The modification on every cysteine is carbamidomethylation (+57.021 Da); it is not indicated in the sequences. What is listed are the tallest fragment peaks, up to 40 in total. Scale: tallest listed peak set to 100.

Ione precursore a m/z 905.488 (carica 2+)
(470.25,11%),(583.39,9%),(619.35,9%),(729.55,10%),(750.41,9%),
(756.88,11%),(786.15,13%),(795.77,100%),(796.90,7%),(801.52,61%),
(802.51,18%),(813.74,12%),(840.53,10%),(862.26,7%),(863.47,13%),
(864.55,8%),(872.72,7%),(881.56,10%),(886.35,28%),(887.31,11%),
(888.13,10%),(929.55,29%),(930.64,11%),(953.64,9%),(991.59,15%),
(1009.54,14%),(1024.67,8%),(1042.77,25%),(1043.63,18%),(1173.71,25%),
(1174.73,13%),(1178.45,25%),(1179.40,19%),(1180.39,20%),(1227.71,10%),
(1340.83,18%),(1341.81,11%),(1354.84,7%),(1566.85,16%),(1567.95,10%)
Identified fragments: 470.25 is y4 | 583.39 is y5 +L | 840.53 is y7 +KE | 953.64 is y8 +L | 1024.67 is y9 +A | 1354.84 is y12 +GCL | 756.88 is y14++ +GT | 813.74 is y15++ +L | 862.26 is y16++ +P | 786.15 is b8 | 1227.71 is b12 | 1340.83 is b13 +L | 1566.85 is b15 +PE | 1341.81 is b13 iso1 | 1567.95 is b15 iso1
Matches:
1. SPLGTGCLALKELPEPK | confident, 99%
Modifications: only the fixed ones | Formula: C80H136N20O25S | Calculated monoisotopic mass: 1808.9706 Da | Share of listed intensity explained: 24% | Backbone bonds with an ion: 10 of 16 | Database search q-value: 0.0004 | Protein: Enoyl reductase (ER) domain-containing protein (CHLRE_16g674050v5, A0A2K3CVJ6) | Order not fixed by the main ion series: G4-T5, G6-L8, K11-E12, P14-E15, P16-K17

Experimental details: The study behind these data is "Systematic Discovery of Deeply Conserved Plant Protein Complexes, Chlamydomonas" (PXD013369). The analysed material came from Chlamydomonas reinhardtii. The sample: run type: fraction series; strain: UTEX 2337 (cell wall-less); material: whole cells; extract: nuclear extract (CelLytic PN kit); method: size exclusion fractionation (BioSep-SEC-s4000), Orbitrap Fusion; fraction: 34. Proteins were subjected to digestion with trypsin. Fragment masses are of low resolution, good to about 0.5 m/z.